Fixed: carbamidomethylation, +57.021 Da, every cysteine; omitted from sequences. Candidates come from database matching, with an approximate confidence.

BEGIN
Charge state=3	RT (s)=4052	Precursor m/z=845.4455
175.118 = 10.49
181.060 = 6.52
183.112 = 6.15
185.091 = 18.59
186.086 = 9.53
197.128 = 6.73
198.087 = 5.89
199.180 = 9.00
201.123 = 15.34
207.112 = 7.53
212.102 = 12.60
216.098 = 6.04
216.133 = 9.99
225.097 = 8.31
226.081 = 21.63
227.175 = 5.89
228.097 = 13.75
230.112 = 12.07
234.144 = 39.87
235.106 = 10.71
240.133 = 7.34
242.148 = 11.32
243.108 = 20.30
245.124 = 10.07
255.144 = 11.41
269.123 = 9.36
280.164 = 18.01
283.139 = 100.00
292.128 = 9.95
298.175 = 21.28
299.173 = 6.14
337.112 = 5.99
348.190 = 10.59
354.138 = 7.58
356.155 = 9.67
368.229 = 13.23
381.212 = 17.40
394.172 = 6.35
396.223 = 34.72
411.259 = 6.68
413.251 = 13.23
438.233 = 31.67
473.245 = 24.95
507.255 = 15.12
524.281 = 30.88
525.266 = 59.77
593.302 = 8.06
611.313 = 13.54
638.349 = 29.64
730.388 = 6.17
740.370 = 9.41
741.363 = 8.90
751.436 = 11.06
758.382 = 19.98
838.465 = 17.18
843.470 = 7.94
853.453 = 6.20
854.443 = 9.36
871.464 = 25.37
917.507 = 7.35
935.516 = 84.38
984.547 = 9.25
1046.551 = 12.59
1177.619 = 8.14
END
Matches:
1. PGQLQSFLLSGTQNQPSLLSGFSK (confident, 99%)
Formula: C113H180N30O36 | Mass error: -1.2 ppm | Matched intensity: 83% | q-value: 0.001 | Precursor neutral mass: 2533.315 Da | Residues the ladder does not order: P1-Q3, S10-Q13, N14-Q15, S23-K24
Ion assignments: b3+ = 283.14, y9+ = 935.52, y5+ = 525.27, y2+ = 234.14, b4+ = 396.22, y4+ = 438.23, b5+ = 524.28, y6+ = 638.35, b8+ = 871.46, int(PSL) = 298.18, int(QN) = 243.11, b7+ = 758.38, int(PS) = 185.09, int(PSL-H2O) = 280.16, y3+ = 381.21, y8+ = 838.47, int(LS) = 201.12, b5-NH3+ = 507.26, b6+ = 611.31, a4+ = 368.23, int(TQ-H2O) = 212.10, y10-NH3+ = 1046.55, int(TQ) = 230.11, a3+ = 255.14, int(QL) = 242.15, y7+ = 751.44, int(SF) = 235.11, int(SFL) = 348.19, y2-H2O+ = 216.13, int(SGF) = 292.13, int(GQ) = 186.09, b7-H2O+ = 740.37, b8-NH3+ = 854.44, b9+ = 984.55, int(LL-CO) = 199.18, y11+ = 1177.62, b6-H2O+ = 593.30, a8+ = 843.47, int(SF-CO) = 207.11, y9-H2O+ = 917.51, int(PSLL) = 411.26, b8-H2O+ = 853.45, a7+ = 730.39, int(LS-H2O) = 183.11, int(QS) = 216.10, int(QS-H2O) = 198.09, int(LL) = 227.18

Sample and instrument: Cleaved with trypsin. Fragmentation type: HCD.